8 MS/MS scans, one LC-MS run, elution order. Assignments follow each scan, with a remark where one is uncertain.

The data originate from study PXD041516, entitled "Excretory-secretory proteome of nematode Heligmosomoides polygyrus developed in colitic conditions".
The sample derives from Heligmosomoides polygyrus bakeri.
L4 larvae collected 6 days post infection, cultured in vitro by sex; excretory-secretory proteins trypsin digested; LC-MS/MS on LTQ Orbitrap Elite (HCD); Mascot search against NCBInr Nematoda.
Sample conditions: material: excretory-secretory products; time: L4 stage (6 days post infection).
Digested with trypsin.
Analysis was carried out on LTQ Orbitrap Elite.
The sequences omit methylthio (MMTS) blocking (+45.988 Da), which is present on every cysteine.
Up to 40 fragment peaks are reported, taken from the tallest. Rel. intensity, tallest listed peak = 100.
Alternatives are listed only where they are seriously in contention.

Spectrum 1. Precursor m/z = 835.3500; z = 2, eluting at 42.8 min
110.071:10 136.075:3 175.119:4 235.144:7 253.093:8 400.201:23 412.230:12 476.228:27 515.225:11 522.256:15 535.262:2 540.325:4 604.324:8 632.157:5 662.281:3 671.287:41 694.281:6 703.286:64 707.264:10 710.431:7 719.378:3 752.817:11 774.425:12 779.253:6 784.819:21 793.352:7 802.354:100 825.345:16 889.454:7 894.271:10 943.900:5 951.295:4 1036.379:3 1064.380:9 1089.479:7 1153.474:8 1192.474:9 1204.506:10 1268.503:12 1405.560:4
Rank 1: VYHDCDDGIKP[Oxidation]GMR as its M+2 isotope (moderate, 75%); alternatively VYHDCDDGIKPGM[Oxidation]R as its M+2 isotope (very low, 15%)
Positional isomers that this scan does not fully resolve.
Species: Heligmosomoides polygyrus
Fragment assignments, assuming the first: 110.07 is imm H | 136.08 is imm Y | 175.12 is y1 | 235.14 is a2 | 253.09 is int. HD | 400.20 is b3 | 476.23 is y4 | 515.23 is b4 | 604.32 is y5 | 694.28 is y12-H2O^2 | 703.29 is y12^2 | 774.43 is y7 | 779.25 is b6 | 784.82 is y13^2 | 825.35 is parent-H2O^2 | 889.45 is y8 | 894.27 is b7 | 951.30 is b8 | 1036.38 is a9 | 1064.38 is b9 | 1153.47 is y10 | 1192.47 is b10 | 1268.50 is y11 | 1405.56 is y12

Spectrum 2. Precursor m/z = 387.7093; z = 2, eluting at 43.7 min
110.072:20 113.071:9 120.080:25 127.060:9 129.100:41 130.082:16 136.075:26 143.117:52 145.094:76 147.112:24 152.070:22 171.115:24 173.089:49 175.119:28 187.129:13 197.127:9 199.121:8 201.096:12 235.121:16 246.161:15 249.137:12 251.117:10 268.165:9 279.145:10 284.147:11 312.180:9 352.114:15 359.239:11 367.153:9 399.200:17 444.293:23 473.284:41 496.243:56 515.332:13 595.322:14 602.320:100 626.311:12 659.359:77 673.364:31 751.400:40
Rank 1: TAENLAR (very high, 99%)
Error: +1.1 ppm | Cleavage: one end was not made by the enzyme
Fragment assignments: 145.09 is a2 | 173.09 is b2 | 175.12 is y1 | 246.16 is y2 | 359.24 is y3 | 473.28 is y4 | 602.32 is y5 | 673.36 is y6

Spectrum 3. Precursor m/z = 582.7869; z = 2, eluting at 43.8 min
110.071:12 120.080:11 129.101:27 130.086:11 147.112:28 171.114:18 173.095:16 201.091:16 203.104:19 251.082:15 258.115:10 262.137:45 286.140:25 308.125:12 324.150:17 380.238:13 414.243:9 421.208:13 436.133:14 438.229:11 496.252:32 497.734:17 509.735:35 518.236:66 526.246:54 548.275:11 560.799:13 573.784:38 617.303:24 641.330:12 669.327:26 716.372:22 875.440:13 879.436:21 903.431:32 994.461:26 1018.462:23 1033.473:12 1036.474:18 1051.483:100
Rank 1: none found

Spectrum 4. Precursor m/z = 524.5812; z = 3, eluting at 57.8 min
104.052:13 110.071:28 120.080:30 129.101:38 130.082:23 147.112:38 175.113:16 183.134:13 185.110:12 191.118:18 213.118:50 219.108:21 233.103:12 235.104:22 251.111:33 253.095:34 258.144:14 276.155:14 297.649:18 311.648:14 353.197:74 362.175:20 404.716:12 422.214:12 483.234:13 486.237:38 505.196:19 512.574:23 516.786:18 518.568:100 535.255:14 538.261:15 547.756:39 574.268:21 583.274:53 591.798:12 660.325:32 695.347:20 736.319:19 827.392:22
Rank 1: DHHLHT[Dehydrated]LEEAMEK (moderate, 80%)
Fragment assignments: 104.05 is imm M | 110.07 is imm H | 147.11 is y1 | 253.10 is b2 | 258.14 is y2-H2O | 276.16 is y2 | 311.65 is b5-H2O^2 | 362.18 is b6^2 | 483.23 is b8^2 | 486.24 is y12^3 | 535.26 is y9^2 | 547.76 is b9^2 | 574.27 is b10-H2O^2 | 583.27 is b10^2 | 591.80 is y10^2 | 660.33 is y11^2 | 736.32 is y6

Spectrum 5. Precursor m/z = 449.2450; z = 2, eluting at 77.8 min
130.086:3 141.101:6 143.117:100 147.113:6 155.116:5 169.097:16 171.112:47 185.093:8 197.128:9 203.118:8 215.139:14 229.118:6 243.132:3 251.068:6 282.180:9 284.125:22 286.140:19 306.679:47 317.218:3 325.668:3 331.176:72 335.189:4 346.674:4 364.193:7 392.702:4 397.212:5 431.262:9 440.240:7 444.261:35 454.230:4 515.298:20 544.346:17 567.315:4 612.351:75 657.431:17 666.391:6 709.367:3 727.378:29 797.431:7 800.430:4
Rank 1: GLDPS[Dehydrated]LWK (high, 85%)
Error: -0.2 ppm
Fragment assignments: 130.09 is y1-NH3 | 143.12 is a2 | 147.11 is y1 | 171.11 is b2 | 229.12 is int. LD | 286.14 is b3 | 306.68 is y5^2 | 364.19 is y6^2 | 440.24 is parent-H2O^2 | 515.30 is y4 | 612.35 is y5 | 709.37 is y6-H2O | 727.38 is y6

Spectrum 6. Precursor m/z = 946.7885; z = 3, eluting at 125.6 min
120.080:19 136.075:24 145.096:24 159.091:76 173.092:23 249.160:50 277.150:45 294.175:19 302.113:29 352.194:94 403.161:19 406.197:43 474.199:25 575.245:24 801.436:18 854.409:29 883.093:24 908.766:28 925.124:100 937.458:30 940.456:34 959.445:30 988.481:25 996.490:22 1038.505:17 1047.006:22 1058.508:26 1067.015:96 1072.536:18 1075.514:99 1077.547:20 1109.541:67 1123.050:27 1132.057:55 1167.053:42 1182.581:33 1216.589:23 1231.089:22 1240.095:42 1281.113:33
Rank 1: LYEVDPLKDTLM[Oxidation]AEMLSDKDGYFK as its M+1 isotope (low, 45%); alternatively LYEVDPLKDTLMAEM[Oxidation]LSDKDGYFK as its M+1 isotope (very low, 30%); alternatively LYEVDP[Oxidation]LKDTLMAEMLSDKDGYFK as its M+1 isotope (very low, 15%)
Positional isomers that this scan does not fully resolve.
Species: Heligmosomoides polygyrus
Fragment assignments, assuming the first: 120.08 is imm F | 136.08 is imm Y | 249.16 is a2 | 406.20 is b3 | 854.41 is y7-H2O | 908.77 is y23^3 | 925.12 is parent-CH4SO^3 | 940.46 is parent-H2O^3 | 959.45 is y8 | 1072.54 is y9 | 1077.55 is y19-CH4SO^2 | 1109.54 is y19^2 | 1167.05 is y20^2 | 1216.59 is y21^2 | 1281.11 is y22^2

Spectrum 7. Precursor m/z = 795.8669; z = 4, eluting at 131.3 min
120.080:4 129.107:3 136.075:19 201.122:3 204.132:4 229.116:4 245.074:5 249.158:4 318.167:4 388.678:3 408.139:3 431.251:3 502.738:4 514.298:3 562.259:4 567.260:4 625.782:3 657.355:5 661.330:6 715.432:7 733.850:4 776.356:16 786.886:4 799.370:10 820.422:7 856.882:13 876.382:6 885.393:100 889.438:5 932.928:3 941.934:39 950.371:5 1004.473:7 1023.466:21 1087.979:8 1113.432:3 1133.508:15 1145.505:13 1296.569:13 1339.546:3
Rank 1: NKDGFVDIDEYIGDMYRPDDYPELNGK as its M+2 isotope (very high, 99%)
Species: Heligmosomoides polygyrus
Fragment assignments: 120.08 is imm F | 136.08 is imm Y | 204.13 is y2 | 388.68 is b7^2 | 408.14 is int. DEY | 502.74 is b9^2 | 562.26 is b5 | 567.26 is b10^2 | 657.36 is y6 | 661.33 is b6 | 733.85 is b13^2 | 776.36 is b7 | 799.37 is y13^2 | 820.42 is y7 | 856.88 is b15^2 | 876.38 is y15-H2O^2 | 885.39 is y15^2 | 889.44 is b8 | 932.93 is y16-H2O^2 | 941.93 is y16^2 | 1004.47 is b9 | 1023.47 is y17^2 | 1087.98 is y18^2 | 1133.51 is b10 | 1145.51 is y19^2 | 1296.57 is b11

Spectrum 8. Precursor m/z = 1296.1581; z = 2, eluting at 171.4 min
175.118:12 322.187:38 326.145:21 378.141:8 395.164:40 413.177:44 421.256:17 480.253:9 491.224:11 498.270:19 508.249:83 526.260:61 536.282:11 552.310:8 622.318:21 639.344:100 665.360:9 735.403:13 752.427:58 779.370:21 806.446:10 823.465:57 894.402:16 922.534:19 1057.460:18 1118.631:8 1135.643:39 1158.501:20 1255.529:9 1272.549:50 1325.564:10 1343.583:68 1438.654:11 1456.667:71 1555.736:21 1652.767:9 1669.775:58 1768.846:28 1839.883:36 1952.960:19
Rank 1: [Delta:H(2)C(2)]-QGNSILLAVNVLANTYDNEDVFR (high, 90%)
Error: -0.4 ppm
Fragment assignments: 175.12 is y1 | 322.19 is y2 | 326.15 is b3 | 395.16 is b4-H2O | 413.18 is b4 | 421.26 is y3 | 508.25 is b5-H2O | 526.26 is b5 | 536.28 is y4 | 622.32 is b6-NH3 | 639.34 is b6 | 735.40 is b7-NH3 | 752.43 is b7 | 779.37 is y6 | 806.45 is b8-NH3 | 823.47 is b8 | 922.53 is b9 | 1057.46 is y8 | 1135.64 is b11 | 1158.50 is y9 | 1255.53 is y10-NH3 | 1272.55 is y10 | 1325.56 is y11-H2O | 1343.58 is y11 | 1438.65 is y12-H2O | 1456.67 is y12 | 1555.74 is y13 | 1669.78 is y14 | 1768.85 is y15 | 1839.88 is y16 | 1952.96 is y17